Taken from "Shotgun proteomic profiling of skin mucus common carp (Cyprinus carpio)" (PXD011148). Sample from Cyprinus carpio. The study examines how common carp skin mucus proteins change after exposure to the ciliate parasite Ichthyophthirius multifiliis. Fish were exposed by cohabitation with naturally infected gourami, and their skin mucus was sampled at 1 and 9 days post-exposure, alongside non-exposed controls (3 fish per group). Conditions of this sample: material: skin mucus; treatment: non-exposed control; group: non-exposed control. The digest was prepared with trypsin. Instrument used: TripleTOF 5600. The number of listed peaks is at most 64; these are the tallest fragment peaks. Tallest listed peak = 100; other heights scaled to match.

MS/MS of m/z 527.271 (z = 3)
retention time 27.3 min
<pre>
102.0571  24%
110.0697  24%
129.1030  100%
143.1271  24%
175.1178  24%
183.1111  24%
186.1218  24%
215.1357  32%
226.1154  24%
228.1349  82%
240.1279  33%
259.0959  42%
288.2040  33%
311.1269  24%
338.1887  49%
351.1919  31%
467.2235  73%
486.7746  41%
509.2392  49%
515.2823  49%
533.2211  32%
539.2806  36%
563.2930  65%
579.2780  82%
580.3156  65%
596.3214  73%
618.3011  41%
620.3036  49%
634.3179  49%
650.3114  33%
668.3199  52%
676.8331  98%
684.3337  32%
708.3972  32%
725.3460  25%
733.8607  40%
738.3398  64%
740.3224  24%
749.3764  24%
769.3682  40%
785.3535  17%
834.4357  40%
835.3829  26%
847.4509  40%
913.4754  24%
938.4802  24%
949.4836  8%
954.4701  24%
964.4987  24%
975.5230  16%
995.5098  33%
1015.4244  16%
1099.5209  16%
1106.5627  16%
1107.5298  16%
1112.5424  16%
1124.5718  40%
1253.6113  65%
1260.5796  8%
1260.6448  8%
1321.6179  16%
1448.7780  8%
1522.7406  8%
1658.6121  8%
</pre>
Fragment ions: 175.1178 (y1) | 338.1887 (y2) | 467.2235 (y3) | 580.3156 (y4) | 708.3972 (y5) | 938.4802 (y7) | 995.5098 (y8) | 1124.5718 (y9) | 1253.6113 (y10) | 676.8331 (y11^2) | 733.8607 (y12^2) | 228.1349 (b2) | 563.2930 (y4-17) | 1106.5627 (y9-18) | 1107.5298 (y9-17) | 618.3011 (y10-18^2) | 668.3199 (y11-17^2) | 725.3460 (y12-17^2)
Likeliest peptide: INVEEGETKIEYR
Estimated confidence: 99%
PTMs: none
Intensity explained: 37%
Protein: rRNA 2'-O-methyltransferase fibrillarin (LOC109080520, A0A8C1P7I6)
Position in protein: 135-147
Taxon: Cyprinus carpio
Order taken from the database: E7-T8